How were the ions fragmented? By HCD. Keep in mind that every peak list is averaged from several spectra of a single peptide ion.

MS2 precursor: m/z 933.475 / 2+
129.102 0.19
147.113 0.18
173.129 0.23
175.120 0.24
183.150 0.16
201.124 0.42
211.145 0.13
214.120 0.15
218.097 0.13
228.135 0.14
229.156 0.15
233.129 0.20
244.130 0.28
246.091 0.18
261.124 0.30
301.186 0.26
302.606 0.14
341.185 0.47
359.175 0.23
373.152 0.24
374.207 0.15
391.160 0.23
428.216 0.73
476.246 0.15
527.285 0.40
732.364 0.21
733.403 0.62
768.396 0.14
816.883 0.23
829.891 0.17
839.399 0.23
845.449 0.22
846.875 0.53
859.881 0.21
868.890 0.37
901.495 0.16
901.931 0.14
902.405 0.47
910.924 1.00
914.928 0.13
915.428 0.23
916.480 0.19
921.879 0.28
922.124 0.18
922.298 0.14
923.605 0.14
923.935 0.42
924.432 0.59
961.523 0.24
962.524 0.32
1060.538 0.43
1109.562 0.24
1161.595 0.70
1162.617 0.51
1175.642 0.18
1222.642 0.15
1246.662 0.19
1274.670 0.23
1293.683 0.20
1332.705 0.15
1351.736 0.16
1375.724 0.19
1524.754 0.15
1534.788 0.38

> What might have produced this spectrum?
TVMPYITSQNAAITAER, probability 99%

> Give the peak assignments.
173.13: a2 | 175.12: y1 | 201.12: b2 | 476.25: y4 | 845.45: y8 | 1060.54: y10 | 1161.60: y11 | 1162.62: y11 iso1 | 1274.67: y12 | 1534.79: y14